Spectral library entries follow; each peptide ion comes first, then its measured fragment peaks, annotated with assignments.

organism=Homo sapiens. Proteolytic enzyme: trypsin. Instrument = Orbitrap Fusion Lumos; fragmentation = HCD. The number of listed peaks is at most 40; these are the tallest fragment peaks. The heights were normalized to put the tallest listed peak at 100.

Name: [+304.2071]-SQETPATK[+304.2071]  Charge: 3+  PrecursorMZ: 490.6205
peak 141.1024 I=25.8 = internal PA-28
peak 167.0816 I=5.0
peak 169.0972 I=11.7 = internal PA
peak 178.4043 I=7.0
peak 178.4110 I=5.7
peak 213.0870 I=4.8
peak 230.1703 I=8.2
peak 241.0820 I=9.5
peak 270.1450 I=7.4 = internal TPA
peak 303.2010 I=8.1 = y(3)-18^2
peak 305.2146 I=17.6 = whole tag
peak 307.6591 I=5.6
peak 351.7276 I=25.0 = y(4)-18^2
peak 352.6990 I=5.7
peak 360.7328 I=16.8 = y(4)^2
peak 366.6966 I=4.7
peak 374.2363 I=10.0
peak 375.7018 I=4.6
peak 388.2883 I=9.6
peak 391.2630 I=7.6
peak 392.2469 I=32.7 = b(1)
peak 401.2252 I=7.1
peak 409.2735 I=8.1
peak 451.3205 I=44.0 = y(1)
peak 492.3110 I=6.9 = a(2)
peak 502.2950 I=7.4 = b(2)-18
peak 520.3057 I=58.5 = b(2)
peak 534.3578 I=7.2 = y(2)-18
peak 552.3683 I=79.0 = y(2)
peak 605.3948 I=18.5 = y(3)-18
peak 621.3533 I=21.1 = a(3)
peak 623.4054 I=47.4 = y(3)
peak 648.3458 I=5.0
peak 649.3480 I=100.0 = b(3)
peak 702.4474 I=16.1 = y(4)-18
peak 706.3695 I=14.1
peak 720.4578 I=50.4 = y(4)
peak 722.4008 I=13.4 = a(4)
peak 732.3849 I=16.3 = b(4)-18
peak 750.3957 I=41.0 = b(4)
Confidence: near certain

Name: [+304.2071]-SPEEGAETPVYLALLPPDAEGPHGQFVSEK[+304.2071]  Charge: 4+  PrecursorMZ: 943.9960
peak 136.0759 I=4.4 = Imm-Y
peak 169.1337 I=11.6 = internal PV-28
peak 178.4030 I=5.5
peak 178.4097 I=16.7
peak 197.1285 I=5.8 = internal PV
peak 360.1920 I=14.0 = internal PVY
peak 392.2471 I=5.2 = b(1)
peak 402.7071 I=5.3
peak 438.2259 I=7.7
peak 451.3208 I=6.7 = y(1)
peak 473.2763 I=4.2 = internal PVYL
peak 502.7472 I=7.6
peak 544.2659 I=8.4
peak 544.3138 I=5.4 = internal PVYLA
peak 553.2709 I=16.4
peak 592.7925 I=6.6
peak 618.3422 I=4.4 = b(3)
peak 642.3265 I=4.3
peak 651.3316 I=12.6
peak 667.3956 I=7.4 = y(3)
peak 732.8632 I=9.9
peak 733.3651 I=10.6
peak 747.3860 I=4.1 = b(4)
peak 766.4644 I=4.0 = y(4)
peak 789.4050 I=4.9
peak 795.4166 I=4.2 = y(12)^2
peak 804.4069 I=4.7 = b(5)
peak 875.4439 I=8.5 = b(6)
peak 901.4566 I=5.7 = y(14)^2
peak 901.9580 I=8.2 = y(14)^2 M+1
peak 941.4780 I=5.3 = y(15)-17^2
peak 949.9827 I=66.6 = y(15)^2
peak 950.4841 I=100.0 = y(15)^2 M+1
peak 1004.4866 I=17.2 = b(7)
peak 1006.5198 I=4.5 = y(16)^2
peak 1007.0259 I=8.9 = y(16)^2 M+1
peak 1087.5237 I=11.2 = b(8)-18
peak 1098.6105 I=6.1 = y(7)
peak 1105.5338 I=37.9 = b(8)
peak 1301.6552 I=7.3 = b(10)
Confidence: near certain

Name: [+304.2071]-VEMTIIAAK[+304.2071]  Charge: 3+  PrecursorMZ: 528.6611
peak 157.1334 I=5.4 = internal IA-28
peak 178.4057 I=21.1
peak 178.4123 I=3.4
peak 185.1282 I=4.1 = internal IA
peak 187.1439 I=2.6
peak 199.1802 I=3.5
peak 215.0846 I=5.2
peak 230.1700 I=6.2
peak 305.2143 I=6.4 = whole tag
peak 360.2078 I=4.4
peak 374.2053 I=26.1
peak 376.2881 I=2.3 = a(1)
peak 383.2108 I=9.1
peak 388.2884 I=3.2
peak 404.2831 I=16.9 = b(1)
peak 416.7499 I=3.7
peak 430.7473 I=7.5
peak 451.3203 I=56.8 = y(1)
peak 521.3545 I=2.9
peak 522.3575 I=76.1 = y(2)
peak 533.3259 I=30.4 = b(2)
peak 592.3918 I=3.4
peak 593.3945 I=76.4 = y(3)
peak 621.3351 I=6.8
peak 636.3719 I=3.2 = a(3)
peak 664.3665 I=37.4 = b(3)
peak 706.4786 I=21.6 = y(4)
peak 721.3878 I=9.7
peak 734.4192 I=2.8
peak 736.4529 I=2.8
peak 737.4189 I=5.8 = a(4)
peak 746.4017 I=2.7
peak 747.4036 I=66.8 = b(4)-18
peak 764.4121 I=3.9
peak 765.4139 I=100.0 = b(4)
peak 834.4715 I=4.3
peak 850.5034 I=7.4 = a(5)
peak 860.4877 I=19.1 = b(5)-18
peak 878.4982 I=56.6 = b(5)
peak 991.5832 I=2.2 = b(6)
Confidence: near certain